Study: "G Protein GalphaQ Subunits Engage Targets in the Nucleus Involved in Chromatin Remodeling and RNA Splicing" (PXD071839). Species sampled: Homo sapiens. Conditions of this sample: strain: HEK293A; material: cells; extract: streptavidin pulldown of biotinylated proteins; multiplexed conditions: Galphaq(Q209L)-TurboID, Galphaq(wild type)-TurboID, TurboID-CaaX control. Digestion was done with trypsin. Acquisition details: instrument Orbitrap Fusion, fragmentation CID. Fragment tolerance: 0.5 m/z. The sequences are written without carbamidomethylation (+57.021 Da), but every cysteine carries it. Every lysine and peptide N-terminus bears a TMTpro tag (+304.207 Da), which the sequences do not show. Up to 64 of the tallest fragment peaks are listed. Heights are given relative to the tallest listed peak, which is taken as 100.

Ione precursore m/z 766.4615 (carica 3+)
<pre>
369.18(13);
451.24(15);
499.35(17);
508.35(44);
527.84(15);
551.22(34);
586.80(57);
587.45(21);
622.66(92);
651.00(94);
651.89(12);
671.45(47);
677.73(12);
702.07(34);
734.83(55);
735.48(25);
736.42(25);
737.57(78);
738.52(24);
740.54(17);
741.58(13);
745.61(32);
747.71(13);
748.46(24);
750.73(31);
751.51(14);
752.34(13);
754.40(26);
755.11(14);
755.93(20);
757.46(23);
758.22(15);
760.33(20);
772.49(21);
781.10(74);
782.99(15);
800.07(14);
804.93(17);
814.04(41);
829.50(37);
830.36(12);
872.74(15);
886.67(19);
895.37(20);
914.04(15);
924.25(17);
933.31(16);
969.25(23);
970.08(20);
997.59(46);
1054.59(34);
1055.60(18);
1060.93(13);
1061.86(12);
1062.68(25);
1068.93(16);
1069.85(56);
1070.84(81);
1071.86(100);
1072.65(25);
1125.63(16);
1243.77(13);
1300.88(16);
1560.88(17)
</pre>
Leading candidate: KPPGLAAGPAGTYGK (high)
Modifications: only the fixed ones
Molecular formula: C87[13C]21H176N20[15N]6O27
Error: -4.3 ppm
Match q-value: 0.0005
Species: Homo sapiens
Measured neutral mass: 2296.363 Da
Residues the ladder does not order: P2-A6, P9-A10
Labelled peaks: 508.35: y2, 671.45: y3, 772.49: y4, 829.50: y5, 997.59: y7, 499.35: y7²⁺, 1054.59: y8, 527.84: y8²⁺, 1125.63: y9, 1560.88: y14, 781.10: y14²⁺, 737.57: b1, 586.80: b6²⁺, 1243.77: b7, 622.66: b7²⁺, 1300.88: b8, 651.00: b8²⁺, 734.83: b10²⁺, 814.04: b12²⁺, 924.25: b14²⁺, 886.67: b13-H2O²⁺, 451.24: y1 or y6²⁺, 754.40: y4-H2O or b11-H2O²⁺, 738.52: b1+i, 830.36: y5+i, 1055.60: y8+i